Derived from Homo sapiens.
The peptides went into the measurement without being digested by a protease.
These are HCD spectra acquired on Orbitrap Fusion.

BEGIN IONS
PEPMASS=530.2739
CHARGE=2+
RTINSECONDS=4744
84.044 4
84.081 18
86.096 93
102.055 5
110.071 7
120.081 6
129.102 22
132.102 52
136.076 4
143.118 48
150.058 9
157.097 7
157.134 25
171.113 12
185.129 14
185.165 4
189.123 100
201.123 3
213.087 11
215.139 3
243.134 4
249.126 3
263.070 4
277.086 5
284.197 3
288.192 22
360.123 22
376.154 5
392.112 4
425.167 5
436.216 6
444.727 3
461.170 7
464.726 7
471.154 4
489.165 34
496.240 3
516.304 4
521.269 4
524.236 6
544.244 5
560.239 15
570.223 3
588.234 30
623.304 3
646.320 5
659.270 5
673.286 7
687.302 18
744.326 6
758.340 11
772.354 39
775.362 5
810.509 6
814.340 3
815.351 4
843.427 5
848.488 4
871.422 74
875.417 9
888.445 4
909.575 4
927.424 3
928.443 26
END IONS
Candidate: ALPDM(+15.99)EVVGL
Assignment confidence: high, 99%
Formula: C46H78N10O16S; Theoretical neutral mass: 1058.5318 Da; Mass error: +1.4 ppm; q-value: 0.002; Source protein: Cytoplasmic dynein 1 heavy chain 1 (DYNC1H1, Q14204); Protein positions: 2611-2620; Species: Homo sapiens
Annotation:
189.123: y2
86.096: Imm-L/I
871.422: b8
132.102: y1
772.354: b7
489.165: PDM(+15.99)E internal
588.234: PDM(+15.99)EV internal
928.443: b9
157.134: a2
129.102: VG-CO internal
360.123: PDM(+15.99) internal
288.192: y3
687.302: PDM(+15.99)EVV internal
185.129: b2
171.113: y2-H2O
213.087: PD internal
875.417: y8
157.097: VG internal
673.286: b6
544.244: b5
102.055: Imm-E
376.154: M(+15.99)EV internal
277.086: M(+15.99)E internal
843.427: a8
263.070: DM(+15.99) internal
516.304: y5
521.269: precursor-H2O 2+
392.112: DM(+15.99)E internal
84.044: Imm-E-H2O